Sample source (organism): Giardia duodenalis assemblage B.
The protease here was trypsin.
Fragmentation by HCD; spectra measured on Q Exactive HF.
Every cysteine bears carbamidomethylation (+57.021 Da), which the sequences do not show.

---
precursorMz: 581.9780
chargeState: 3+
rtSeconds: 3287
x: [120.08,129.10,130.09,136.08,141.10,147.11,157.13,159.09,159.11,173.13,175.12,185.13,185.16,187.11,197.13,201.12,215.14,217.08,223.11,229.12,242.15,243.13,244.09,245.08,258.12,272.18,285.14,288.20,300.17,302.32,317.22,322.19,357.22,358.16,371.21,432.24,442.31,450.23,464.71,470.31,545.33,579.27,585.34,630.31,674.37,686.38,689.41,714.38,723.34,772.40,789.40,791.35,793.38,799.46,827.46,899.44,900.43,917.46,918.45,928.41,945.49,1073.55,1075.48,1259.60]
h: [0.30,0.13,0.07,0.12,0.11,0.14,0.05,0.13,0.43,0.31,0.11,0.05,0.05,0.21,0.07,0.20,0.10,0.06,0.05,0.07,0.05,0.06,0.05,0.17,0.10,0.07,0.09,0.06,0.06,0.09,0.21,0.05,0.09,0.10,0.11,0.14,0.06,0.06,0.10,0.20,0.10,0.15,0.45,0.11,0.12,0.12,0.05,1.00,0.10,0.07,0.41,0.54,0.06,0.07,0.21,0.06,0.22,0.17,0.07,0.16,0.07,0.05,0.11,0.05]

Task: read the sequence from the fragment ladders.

A neutral mass of 1742.912 Da follows from the precursor at m/z 581.9780 with charge 3+.

y series, read from the C-terminus, starting from water plus a proton (19.018):
y1 147.11: +128.09 = K
y3 317.22: +170.11 = a gap that fits A + V, or G + L/I (order open)
y4 432.24: +115.02 = D
y5 545.33: +113.09 = L/I
y6 674.37: +129.04 = E
y7 789.40: +115.03 = D
y8 917.46: +128.06 = Q
Last y ion to MH+: 826.46 = a stretch of undetermined residues

b series, reading in from the N-terminus, initial value a proton (1.007):
b ion 357.22: +356.21 = a stretch of undetermined residues
b ion 470.31: +113.09 = L/I
b ion 585.34: +115.03 = D
b ion 714.38: +129.04 = E
b ion 827.46: +113.08 = L/I

That gives [gap 356.21]LDELQDELD[gap 170.11]K; these steps do not settle the rest. Leu and Ile weigh the same, so both are written L.

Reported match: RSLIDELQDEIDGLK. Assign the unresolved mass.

356.21 = RSL (calculated 356.217)
170.11 = GL (calculated 170.106)
Calculated mass 1742.905 Da; observed 1742.912 Da.

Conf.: confident, 99%
Peak labels:
129.10: y1-H2O
130.09: y1-NH3
147.11: y1
159.11: y3^2
173.13: int SL-CO
201.12: int SL
215.14: int EL-CO
217.08: int DE-CO
229.12: int ID
242.15: int LQ
243.13: int EL
244.09: int QD
245.08: int DE
317.22: y3
357.22: b3
358.16: int IDE
432.24: y4
442.31: a4
450.23: y8-H2O^2
470.31: b4
545.33: y5
585.34: b5
674.37: y6
686.38: a6
714.38: b6
789.40: y7
799.46: a7
827.46: b7
899.44: y8-H2O
900.43: y8-NH3
917.46: y8